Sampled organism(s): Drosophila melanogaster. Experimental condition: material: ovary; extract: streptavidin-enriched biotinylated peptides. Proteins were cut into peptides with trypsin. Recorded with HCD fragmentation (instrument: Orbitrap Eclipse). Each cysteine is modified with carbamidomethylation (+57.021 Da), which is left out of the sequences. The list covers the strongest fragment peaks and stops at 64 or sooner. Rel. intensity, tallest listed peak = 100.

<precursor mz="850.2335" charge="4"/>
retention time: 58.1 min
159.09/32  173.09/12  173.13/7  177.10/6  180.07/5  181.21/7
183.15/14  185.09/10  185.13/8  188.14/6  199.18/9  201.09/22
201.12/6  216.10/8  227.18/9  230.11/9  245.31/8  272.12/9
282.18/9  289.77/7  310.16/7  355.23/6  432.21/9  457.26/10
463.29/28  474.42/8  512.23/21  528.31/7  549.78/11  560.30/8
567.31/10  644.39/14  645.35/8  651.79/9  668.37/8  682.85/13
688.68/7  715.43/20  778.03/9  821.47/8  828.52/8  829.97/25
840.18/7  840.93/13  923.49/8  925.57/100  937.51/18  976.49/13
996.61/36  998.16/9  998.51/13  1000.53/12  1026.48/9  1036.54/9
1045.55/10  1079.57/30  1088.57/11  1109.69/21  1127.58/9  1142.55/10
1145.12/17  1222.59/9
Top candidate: ETLIKSASTSLNSKVVSQQSSLLAPIAVDAVLK
Match confidence: probable
Mods: none
Molecular formula: C149H261N39O50
Matched intensity: 52%
Backbone bonds with an ion: 10 of 32
Species: Drosophila melanogaster
Measured neutral mass: 3396.905 Da
Marked peaks:
644.39	y6
715.43	y7
828.52	y8
925.57	y9
463.29	y9^2
996.61	y10
1109.69	y11
457.26	b4
829.97	b16^2
937.51	b18^2
1088.57	b21^2
1145.12	b22^2
1000.53	b10-H2O
1036.54	b20-NH3^2
1079.57	b21-H2O^2
173.13	internal-SL-CO
185.13	internal-LA
199.18	internal-LI-CO
201.12	internal-SL
216.10	internal-SQ
227.18	internal-LI
282.18	internal-LAP
567.31	internal-PIAVDA